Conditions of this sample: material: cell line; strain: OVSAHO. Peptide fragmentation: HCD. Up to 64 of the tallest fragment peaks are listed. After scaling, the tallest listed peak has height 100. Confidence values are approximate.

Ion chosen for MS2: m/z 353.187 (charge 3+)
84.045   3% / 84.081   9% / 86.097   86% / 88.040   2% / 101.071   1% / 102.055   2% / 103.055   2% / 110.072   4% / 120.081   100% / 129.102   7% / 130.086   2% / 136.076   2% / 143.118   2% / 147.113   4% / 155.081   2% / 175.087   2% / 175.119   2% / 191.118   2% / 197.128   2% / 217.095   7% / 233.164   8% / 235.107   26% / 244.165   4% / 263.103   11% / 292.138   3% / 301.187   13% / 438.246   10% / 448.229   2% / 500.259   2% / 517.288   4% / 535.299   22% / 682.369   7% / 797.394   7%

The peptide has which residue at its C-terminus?
The residue is lysine (K).

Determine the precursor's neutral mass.
Mass (neutral) 1056.539 Da, computed as (m/z − 1.00728) × 3.

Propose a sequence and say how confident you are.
{"LFDFPHGPK": 0.99}

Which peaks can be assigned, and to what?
[(147.113, "y1"), (244.165, "y2"), (301.187, "y3"), (438.246, "y4"), (535.299, "y5"), (682.369, "y6"), (797.394, "y7"), (129.102, "y1-18"), (130.086, "y1-17"), (233.164, "a2"), (155.081, "int(GP)"), (235.107, "int(FD-28)"), (263.103, "int(FD)"), (84.081, "imm. K-17"), (86.097, "imm. L/I"), (88.040, "imm. D"), (110.072, "imm. H"), (120.081, "imm. F")]